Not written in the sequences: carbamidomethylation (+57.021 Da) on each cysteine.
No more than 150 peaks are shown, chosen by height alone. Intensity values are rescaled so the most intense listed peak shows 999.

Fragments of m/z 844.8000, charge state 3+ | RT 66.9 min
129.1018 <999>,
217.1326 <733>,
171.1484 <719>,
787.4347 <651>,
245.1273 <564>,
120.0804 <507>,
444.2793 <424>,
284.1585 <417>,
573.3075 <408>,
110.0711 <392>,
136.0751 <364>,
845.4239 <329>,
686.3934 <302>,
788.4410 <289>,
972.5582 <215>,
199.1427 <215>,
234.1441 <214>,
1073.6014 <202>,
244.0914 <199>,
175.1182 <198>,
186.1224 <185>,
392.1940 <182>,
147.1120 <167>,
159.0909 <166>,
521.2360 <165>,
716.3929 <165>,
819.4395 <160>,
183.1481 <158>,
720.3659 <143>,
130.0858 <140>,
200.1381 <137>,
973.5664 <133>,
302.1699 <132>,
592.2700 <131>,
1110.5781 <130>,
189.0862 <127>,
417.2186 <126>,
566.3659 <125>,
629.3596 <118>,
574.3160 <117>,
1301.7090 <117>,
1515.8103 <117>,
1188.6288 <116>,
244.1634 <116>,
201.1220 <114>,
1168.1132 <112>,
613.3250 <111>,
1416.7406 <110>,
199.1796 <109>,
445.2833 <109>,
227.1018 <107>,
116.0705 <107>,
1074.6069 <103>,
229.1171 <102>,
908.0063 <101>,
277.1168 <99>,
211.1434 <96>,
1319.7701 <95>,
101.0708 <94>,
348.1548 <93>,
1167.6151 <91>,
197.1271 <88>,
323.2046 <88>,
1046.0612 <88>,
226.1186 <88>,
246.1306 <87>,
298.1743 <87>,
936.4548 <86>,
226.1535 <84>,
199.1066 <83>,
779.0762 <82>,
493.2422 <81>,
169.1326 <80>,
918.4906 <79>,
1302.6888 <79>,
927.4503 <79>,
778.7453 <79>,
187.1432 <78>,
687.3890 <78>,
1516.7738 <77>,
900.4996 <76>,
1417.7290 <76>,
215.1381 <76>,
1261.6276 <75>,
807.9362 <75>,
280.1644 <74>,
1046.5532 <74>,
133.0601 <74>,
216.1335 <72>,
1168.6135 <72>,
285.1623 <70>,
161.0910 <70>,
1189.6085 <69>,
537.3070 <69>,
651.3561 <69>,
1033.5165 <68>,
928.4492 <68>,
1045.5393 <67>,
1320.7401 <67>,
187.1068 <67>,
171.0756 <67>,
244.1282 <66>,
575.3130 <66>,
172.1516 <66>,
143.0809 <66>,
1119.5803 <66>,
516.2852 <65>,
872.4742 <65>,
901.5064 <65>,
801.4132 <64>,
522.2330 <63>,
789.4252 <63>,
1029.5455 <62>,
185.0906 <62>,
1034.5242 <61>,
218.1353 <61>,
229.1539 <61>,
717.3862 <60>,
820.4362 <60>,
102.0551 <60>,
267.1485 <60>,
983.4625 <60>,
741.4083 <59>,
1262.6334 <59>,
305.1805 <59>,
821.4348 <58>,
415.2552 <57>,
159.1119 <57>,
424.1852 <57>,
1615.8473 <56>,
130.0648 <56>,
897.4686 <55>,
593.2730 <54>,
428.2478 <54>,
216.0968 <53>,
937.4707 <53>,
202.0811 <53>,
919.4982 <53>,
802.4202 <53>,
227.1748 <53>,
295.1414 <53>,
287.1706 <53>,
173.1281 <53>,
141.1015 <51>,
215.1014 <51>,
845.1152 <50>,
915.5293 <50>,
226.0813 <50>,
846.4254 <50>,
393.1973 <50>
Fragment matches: 175.1182 is y1; 417.2186 is y3; 516.2852 is y4; 573.3075 is y5; 686.3934 is y6; 787.4347 is y7; 915.5293 is y8; 972.5582 is y9; 1073.6014 is y10; 537.3070 is y10++; 1188.6288 is y11; 1301.7090 is y12; 651.3561 is y12++; 1416.7406 is y13; 1515.8103 is y14; 807.9362 is y15++; 1167.6151 is y21++; 778.7453 is y21+++; 199.1427 is b2; 918.4906 is b8; 1110.5781 is y20-NH3++; 900.4996 is b8-H2O; 171.1484 is a2; 287.1706 is internal TGK; 348.1548 is internal FEA; 392.1940 is internal PFF; 424.1852 is internal FFE; 428.2478 is internal EAKV; 521.2360 is internal PFFE; 592.2700 is internal PFFEA; 720.3659 is internal PFFEAK; 101.0708 is immonium Q; 102.0551 is immonium E; 120.0804 is immonium F; 172.1516 is a2 iso1; 393.1973 is internal PFF iso1; 574.3160 is y5 iso1; 593.2730 is internal PFFEA iso1; 779.0762 is y21+++ iso1; 788.4410 is y7 iso1; 901.5064 is b8-H2O iso1; 919.4982 is b8 iso1; 973.5664 is y9 iso1; 1074.6069 is y10 iso1; 1168.1132 is y21++ iso1; 1168.6135 is y21++ iso2
Top hit: VVPFFEAKVVDLDTGKTLGVNQR
Match confidence: 99%
Modified residues: none | Monoisotopic mass: 2531.3748 Da | Precursor mass error: +1.3 ppm | Bonds covered: 15 of 22 | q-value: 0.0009 | Observed mass: 2531.378 Da | Order not fixed by the main ion series: P3-K8, N21-Q22
Probable second peptide in the scan: STLIDKYDLSNLHEIASGGAPLSK, 3+, precursor 843.78. Ions: 147.1120 is y1; 189.0862 is b2; 234.1441 is y2; 302.1699 is b3; 415.2552 is b4; 444.2793 is y4; 629.3596 is y7; 716.3929 is y8; 821.4348 is b7; 1029.5455 is y11

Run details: Proteins were proteolysed with trypsin. The peptide ions were fragmented by HCD; the mass spectrometer was Q Exactive.